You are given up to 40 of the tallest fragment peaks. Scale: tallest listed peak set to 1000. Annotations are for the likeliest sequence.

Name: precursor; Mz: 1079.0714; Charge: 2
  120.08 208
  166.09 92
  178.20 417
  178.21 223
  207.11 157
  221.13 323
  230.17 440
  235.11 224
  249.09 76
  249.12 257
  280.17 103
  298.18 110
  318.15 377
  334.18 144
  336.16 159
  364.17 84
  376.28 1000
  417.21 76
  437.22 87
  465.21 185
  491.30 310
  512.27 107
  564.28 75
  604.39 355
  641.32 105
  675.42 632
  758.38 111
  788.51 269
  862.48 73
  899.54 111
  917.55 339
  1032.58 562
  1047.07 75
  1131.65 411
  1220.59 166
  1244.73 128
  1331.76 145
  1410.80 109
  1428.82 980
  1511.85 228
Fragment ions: imm. F 120.08, int. FS-CO 207.11, a2 221.13, whole tag 230.17, int. FS 235.11, b2 249.12, int. PSL-H2O 280.17, int. PSL 298.18, b3-H2O 318.15, int. SFV 334.18, b3 336.16, y1 376.28, b4-H2O 465.21, y2 491.30, int. PSLVD 512.27, b5-H2O 564.28, y3 604.39, int. PSLVDE 641.32, y4 675.42, y5 788.51, y6-H2O 899.54, y6 917.55, y7 1032.58, precursor-CH4SO²⁺ 1047.07, y8 1131.65, y9 1244.73, y10 1331.76, y11-H2O 1410.80, y11 1428.82, y12-CH4SO 1511.85
Ranking: {"TFSFVM[+15.9949]PSLVDEIALDK[+229.1629]": 0.99}
Formula: C96[13C]4H158N19[15N]O30S
Calculated mass: 2156.1278 Da
Mass error: +0.2 ppm
Share of listed intensity explained: 86%
Backbone bonds with an ion: 13 of 16
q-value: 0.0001
Observed mass: 2156.128 Da

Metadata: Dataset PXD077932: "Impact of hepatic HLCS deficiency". Sampled organism(s): Mus musculus. Recorded for this sample: run type: fraction series; material: liver; genotype: Hlcs floxed; time: 24 h fasted; tmt mix: eGFP-injected control and iCre-injected Hlcs liver knockout; fraction: 1. The digestion used trypsin. Fragmentation: HCD; instrument: Orbitrap Fusion Lumos.